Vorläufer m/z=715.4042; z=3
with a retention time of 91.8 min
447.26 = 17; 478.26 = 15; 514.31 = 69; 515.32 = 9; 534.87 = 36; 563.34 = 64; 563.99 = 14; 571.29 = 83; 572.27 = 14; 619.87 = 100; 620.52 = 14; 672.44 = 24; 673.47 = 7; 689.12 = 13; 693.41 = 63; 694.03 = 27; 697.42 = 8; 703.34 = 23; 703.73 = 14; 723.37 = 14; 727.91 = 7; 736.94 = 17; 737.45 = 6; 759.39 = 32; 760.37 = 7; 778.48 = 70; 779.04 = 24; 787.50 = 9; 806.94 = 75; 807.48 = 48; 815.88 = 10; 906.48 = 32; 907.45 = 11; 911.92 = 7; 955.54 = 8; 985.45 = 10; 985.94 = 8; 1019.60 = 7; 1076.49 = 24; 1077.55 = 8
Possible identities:
#1 (tmtpro)-AAPSAGPVLGIFSTGPEIR: firm
Molecular formula: C91[13C]7H159N23[15N]2O28
Bond coverage: 9 of 18
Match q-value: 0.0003
Species: Streptomyces formicae
Measured neutral mass: 2143.191 Da
Stretches of unproven order: A1-A2, P3-V8, F12-S13, P16-I18
Matched peaks:
m/z 447.26: b(2)
m/z 478.26: b(8)^2+
m/z 514.31: y(4)
m/z 515.32: y(4) 13C
m/z 534.87: b(9)^2+
m/z 563.34: b(10)^2+
m/z 571.29: y(5)
m/z 572.27: y(5) 13C
m/z 619.87: b(11)^2+
m/z 672.44: y(6)
m/z 673.47: y(6) 13C
m/z 693.41: y(13)^2+ or b(12)^2+
m/z 727.91: b(13)-H2O^2+
m/z 736.94: b(13)^2+
m/z 759.39: y(7) or b(6)
m/z 778.48: b(14)-H2O^2+
m/z 787.50: b(14)^2+
m/z 806.94: b(15)-H2O^2+
m/z 815.88: b(15)^2+
m/z 906.48: y(8)
m/z 907.45: y(8) 13C
m/z 955.54: b(8)
m/z 985.45: b(18)^2+
m/z 1019.60: y(9)
m/z 1076.49: y(10)
m/z 1077.55: y(10) 13C

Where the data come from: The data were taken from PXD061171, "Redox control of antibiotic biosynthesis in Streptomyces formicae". The sample material stems from Streptomyces formicae. The sample: material: whole-cell biomass; medium: SFM agar; time: 5 days growth. Enzyme: trypsin. Mass spectrometer Orbitrap Eclipse, fragmentation CID. Expect fragment mass errors of up to 0.5 m/z.